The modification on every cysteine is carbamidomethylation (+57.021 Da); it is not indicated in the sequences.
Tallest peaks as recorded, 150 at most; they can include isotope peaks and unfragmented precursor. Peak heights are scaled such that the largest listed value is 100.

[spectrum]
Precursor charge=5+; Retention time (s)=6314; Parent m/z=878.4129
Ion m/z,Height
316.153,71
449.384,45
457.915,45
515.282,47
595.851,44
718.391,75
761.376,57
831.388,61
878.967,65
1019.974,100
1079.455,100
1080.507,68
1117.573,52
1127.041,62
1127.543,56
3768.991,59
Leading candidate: EALKDEYDDLSDLTAAQQETLSDWESQFTFK[Carbamyl]YHHVGK
Certainty: unlikely, 25%
Alternative assignments: EALKDEYDDLSDLTAAQQETLSDWESQFTFKYHHVGK[Carbamyl], unlikely, 10%
The peaks do not settle the modification site.
Measured neutral mass: 4387.028 Da
Matched peaks (first sequence):
y12 2+	761.38
y16 2+	1019.97
y18 2+	1127.04
b9	1079.46
b7-H2O	831.39
internal DLS	316.15
y18 2+ iso1	1127.54

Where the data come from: Sample organism: Homo sapiens. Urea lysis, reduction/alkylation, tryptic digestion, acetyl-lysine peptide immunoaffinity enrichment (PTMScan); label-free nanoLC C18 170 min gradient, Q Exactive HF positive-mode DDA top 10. Sample conditions: strain: SGBS; material: differentiating adipocytes (cells); treatment: adipogenic differentiation; extract: acetyl-lysine immunoaffinity enriched peptides. Protease for the digest: trypsin. Which instrument? Q Exactive HF.